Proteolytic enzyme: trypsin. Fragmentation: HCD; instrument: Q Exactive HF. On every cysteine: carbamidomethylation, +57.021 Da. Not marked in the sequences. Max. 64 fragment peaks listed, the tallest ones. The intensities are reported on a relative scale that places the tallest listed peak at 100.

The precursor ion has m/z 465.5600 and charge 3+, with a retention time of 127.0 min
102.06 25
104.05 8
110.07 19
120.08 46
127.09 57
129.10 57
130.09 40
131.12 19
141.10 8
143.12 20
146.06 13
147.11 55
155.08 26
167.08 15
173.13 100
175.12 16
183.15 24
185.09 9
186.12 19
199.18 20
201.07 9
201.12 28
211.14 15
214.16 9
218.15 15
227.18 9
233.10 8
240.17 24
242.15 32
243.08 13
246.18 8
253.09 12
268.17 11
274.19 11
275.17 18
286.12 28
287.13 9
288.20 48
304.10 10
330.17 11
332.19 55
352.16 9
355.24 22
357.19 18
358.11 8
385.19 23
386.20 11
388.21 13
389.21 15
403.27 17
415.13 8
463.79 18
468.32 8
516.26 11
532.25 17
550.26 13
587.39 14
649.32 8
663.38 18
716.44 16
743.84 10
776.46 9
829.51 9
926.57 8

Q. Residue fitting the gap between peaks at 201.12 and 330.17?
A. Between the peaks lies a gap of 129.05, matching glutamate (E), for which the residue mass is 129.04.

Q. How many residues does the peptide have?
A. A total of 13 residues.

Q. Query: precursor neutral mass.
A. It is 1393.658 Da, since (m/z − 1.00728) × 3 gives that value.

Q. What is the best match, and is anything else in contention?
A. SIEMDGLVW[Dioxidation]GGAK
Match probability: 0.90

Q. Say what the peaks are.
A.
173.13 → a2
129.10 → y1-H2O
147.11 → y1
332.19 → y4
130.09 → y1-NH3
201.12 → b2
102.06 → immonium E
275.17 → y3
218.15 → y2
550.26 → y5
330.17 → b3
304.10 → internal-MDG
104.05 → immonium M